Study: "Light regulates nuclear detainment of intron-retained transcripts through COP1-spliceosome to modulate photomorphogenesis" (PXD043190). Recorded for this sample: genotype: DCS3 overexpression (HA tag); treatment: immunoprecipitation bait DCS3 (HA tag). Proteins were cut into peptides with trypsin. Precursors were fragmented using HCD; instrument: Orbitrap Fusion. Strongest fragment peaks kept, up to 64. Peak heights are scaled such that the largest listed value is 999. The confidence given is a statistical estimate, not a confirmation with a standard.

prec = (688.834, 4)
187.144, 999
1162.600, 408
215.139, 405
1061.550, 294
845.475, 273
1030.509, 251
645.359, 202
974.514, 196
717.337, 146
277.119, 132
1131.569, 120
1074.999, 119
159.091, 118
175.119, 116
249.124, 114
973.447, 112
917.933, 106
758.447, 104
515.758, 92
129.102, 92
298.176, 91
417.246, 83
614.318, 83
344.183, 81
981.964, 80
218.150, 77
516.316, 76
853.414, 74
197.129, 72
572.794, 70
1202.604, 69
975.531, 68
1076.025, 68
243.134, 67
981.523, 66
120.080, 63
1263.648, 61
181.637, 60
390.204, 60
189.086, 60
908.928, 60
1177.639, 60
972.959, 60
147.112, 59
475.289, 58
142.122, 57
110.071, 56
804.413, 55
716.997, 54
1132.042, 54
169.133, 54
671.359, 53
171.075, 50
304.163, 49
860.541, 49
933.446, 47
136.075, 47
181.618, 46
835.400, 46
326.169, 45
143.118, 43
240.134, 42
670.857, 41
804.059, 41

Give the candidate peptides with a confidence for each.
TLEFLWQEGHTAHATPEEAEKEAK (prob. 0.99)

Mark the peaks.
110.071 [Imm-H], 120.080 [Imm-F], 129.102 [y1-H2O], 147.112 [y1], 159.091 [Imm-W], 187.144 [a2], 197.129 [b2-H2O], 215.139 [b2], 218.150 [y2], 243.134 [int LE], 249.124 [int EF-CO], 277.119 [int EF], 326.169 [b3-H2O], 344.183 [b3], 390.204 [int LEF], 475.289 [y4], 515.758 [y9++], 716.997 [b19+++], 804.413 [y7], 853.414 [y16++], 908.928 [y17-H2O++], 917.933 [y17++], 933.446 [y8], 972.959 [y18-H2O++], 973.447 [y18-NH3++], 981.964 [y18++], 1030.509 [y9], 1074.999 [b19++], 1131.569 [y10], 1202.604 [y11]

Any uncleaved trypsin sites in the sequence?
Yes: after K21 (1 in all).

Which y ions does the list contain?
y1, y2, y4, y7, y8, y9, y10, y11, y16, y17 and y18.